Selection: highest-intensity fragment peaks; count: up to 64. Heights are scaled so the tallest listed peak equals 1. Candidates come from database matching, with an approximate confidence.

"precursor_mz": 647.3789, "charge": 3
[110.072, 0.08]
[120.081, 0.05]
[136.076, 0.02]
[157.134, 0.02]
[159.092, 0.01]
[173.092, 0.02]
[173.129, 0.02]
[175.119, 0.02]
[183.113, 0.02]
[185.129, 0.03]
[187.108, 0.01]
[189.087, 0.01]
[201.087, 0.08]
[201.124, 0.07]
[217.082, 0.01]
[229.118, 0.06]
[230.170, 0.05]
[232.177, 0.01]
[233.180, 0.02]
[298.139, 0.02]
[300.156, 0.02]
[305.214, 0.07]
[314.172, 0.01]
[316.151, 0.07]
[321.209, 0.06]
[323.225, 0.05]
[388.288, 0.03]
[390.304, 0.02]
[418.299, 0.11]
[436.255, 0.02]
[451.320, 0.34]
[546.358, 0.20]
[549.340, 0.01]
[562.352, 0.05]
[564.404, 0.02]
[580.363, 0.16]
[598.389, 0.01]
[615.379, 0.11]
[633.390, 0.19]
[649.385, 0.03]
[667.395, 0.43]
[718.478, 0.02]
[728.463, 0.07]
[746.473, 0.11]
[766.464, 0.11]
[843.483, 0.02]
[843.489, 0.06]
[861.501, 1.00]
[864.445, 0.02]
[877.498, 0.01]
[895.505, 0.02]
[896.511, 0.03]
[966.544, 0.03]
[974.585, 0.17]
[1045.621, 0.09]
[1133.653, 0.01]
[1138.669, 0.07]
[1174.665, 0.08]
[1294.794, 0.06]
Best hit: [TMTpro]-LQSLDLAEVSEK[TMTpro]
Match probability: 99%
Other candidates: -
Modifications: a TMTpro tag on the N-terminus and a TMTpro tag on K12; Precursor error: +1.3 ppm; Explained intensity: 85%; Backbone bonds with an ion: 11 of 11; Precursor neutral mass: 1939.115 Da
Labelled peaks: 157.134: int. LA-CO, 173.092: int. AE-CO, 173.129: int. SL-CO, 183.113: int. SL-H2O, 185.129: int. LA, 187.108: int. VS, 189.087: int. SE-CO, 201.087: int. AE, 201.124: int. SL, 217.082: int. SE, 229.118: int. LD, 298.139: int. SLD-H2O, 300.156: int. DLA, 305.214: cleaved tag, 314.172: int. LAE, 316.151: int. SLD, 390.304: a_1, 418.299: b_1, 451.320: y_1, 546.358: b_2, 562.352: y_2-H2O, 580.363: y_2, 615.379: b_3-H2O, 633.390: b_3, 649.385: y_3-H2O, 667.395: y_3, 718.478: a_4, 728.463: b_4-H2O, 746.473: b_4, 766.464: y_4, 843.489: b_5-H2O, 861.501: b_5, 877.498: y_5-H2O, 895.505: y_5, 966.544: y_6, 974.585: b_6, 1045.621: b_7, 1174.665: b_8

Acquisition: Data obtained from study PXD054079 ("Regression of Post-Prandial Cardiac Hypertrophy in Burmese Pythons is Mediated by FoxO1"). The sample comes from Python bivittatus. The study asks how post-prandial cardiac hypertrophy in Burmese pythons regresses during fasting after a meal. Python ventricular tissue from several feeding timepoints (2 pythons per timepoint, 2 preparations per ventricle) was profiled by TMT-based proteomics alongside transcriptomics, and FoxO1 function was tested in cultured cardiomyocytes treated with post-fed python plasma. The peptides result from digestion with trypsin. MS instrument: Q Exactive HF-X. Fragment m/z values are singly charged equivalents where a charge could be assigned, and as recorded otherwise.